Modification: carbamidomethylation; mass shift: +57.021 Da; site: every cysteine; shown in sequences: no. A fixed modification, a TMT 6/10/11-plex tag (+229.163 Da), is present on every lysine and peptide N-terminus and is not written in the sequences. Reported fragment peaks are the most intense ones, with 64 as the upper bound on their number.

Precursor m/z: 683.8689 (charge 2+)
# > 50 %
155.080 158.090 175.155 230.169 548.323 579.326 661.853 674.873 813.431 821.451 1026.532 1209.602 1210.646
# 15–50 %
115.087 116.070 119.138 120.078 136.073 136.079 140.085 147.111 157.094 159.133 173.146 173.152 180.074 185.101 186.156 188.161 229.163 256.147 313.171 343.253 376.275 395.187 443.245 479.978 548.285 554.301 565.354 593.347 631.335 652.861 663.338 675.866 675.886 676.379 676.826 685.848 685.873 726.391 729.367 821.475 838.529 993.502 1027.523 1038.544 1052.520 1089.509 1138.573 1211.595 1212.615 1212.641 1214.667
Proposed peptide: TTFFSPQGPR - uncertain, 50%
Neutral mass: 1365.723 Da
Peak identities:
m/z 554.30: y5
m/z 579.33: b3
m/z 726.39: b4
m/z 813.43: b5
m/z 1038.54: b7
m/z 158.09: y1-17
m/z 674.87: p-18(2+)
m/z 120.08: imm F
m/z 230.17: tag ion

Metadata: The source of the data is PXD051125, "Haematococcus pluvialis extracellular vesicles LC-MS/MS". The sample: organism: Haematococcus pluvialis; material: extracellular vesicles from culture medium; treatment: high light (350 µmol/m2/s) and sodium acetate (45 mM) stress; extract: exosome protein extraction kit, tryptic peptides; method: TMT labelling, HPLC fractionation, LC-MS/MS. Cleaved with trypsin.